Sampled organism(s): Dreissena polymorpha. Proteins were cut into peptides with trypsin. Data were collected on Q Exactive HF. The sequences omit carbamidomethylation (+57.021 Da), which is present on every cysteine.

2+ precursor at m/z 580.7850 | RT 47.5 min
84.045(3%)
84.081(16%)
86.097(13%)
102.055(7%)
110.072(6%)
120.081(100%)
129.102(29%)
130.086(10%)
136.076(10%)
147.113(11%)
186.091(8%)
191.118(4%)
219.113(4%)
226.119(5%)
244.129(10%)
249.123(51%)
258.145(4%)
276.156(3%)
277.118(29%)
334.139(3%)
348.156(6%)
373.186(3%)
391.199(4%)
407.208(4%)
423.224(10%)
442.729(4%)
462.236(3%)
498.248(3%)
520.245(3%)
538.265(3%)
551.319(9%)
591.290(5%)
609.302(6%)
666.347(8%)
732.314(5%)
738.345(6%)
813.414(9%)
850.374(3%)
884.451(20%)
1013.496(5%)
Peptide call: FEAFDKFEK
Assignment confidence: 99%
Modifications: none
Chemical formula: C56H77N11O16
Precursor error: +0.4 ppm
Explained intensity: 85%
From protein: Uncharacterized protein (DPMN_031324, A0A9D4RH80)
Position in protein: 1163-1171
Organism: Dreissena polymorpha
Order not shown by the fragments: none
Peaks accounted for:
84.045	immonium E-H2O
84.081	immonium K-NH3
102.055	immonium E
120.081	immonium F
129.102	y1-H2O
130.086	y1-NH3
147.113	y1
191.118	internal-AF-CO
219.113	internal-AF
244.129	internal-DK
249.123	a2
258.145	y2-H2O
276.156	y2
277.118	b2
334.139	internal-AFD
348.156	b3
391.199	internal-FDK
407.208	y6++
423.224	y3
442.729	y7++
462.236	internal-AFDK
498.248	y8-H2O++
538.265	internal-FDKF
551.319	y4
666.347	y5
738.345	b6
813.414	y6
884.451	y7
1013.496	y8